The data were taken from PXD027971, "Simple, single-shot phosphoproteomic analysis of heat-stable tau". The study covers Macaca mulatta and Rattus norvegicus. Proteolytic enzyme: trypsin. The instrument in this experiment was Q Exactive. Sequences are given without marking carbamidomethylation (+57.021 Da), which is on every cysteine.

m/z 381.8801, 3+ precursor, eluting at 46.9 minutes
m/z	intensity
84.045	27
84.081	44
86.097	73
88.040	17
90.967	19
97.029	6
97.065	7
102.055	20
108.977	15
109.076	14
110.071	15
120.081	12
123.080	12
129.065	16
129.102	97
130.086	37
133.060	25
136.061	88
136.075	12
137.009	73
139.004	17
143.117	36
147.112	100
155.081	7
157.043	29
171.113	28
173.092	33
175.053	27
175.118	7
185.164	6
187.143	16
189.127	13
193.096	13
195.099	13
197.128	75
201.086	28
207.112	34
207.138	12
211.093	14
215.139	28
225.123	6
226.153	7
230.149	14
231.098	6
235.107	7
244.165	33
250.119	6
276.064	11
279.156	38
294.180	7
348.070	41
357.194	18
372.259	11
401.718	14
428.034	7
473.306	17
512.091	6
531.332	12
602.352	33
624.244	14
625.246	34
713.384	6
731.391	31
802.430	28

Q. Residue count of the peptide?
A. Residue count: 10.

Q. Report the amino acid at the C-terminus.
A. The residue is lysine (K).

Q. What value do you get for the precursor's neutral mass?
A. That works out to 1142.618 Da: (m/z − 1.00728) × 3.

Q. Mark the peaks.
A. 147.112 = y1, 244.165 = y2, 372.259 = y3, 473.306 = y4, 602.352 = y5, 731.391 = y6, 802.430 = y7, 401.718 = y7++, 129.102 = y1-H2O, 130.086 = y1-NH3, 226.153 = y2-H2O, 713.384 = y6-H2O, 357.194 = y6-H2O++, 225.123 = b2-H2O, 102.055 = a1, 215.139 = a2, 84.045 = imm E-H2O, 84.081 = imm K-NH3, 86.097 = imm L/I

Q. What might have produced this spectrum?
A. EIVAEETKPK (prob. 0.99)

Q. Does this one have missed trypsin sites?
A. No site was missed.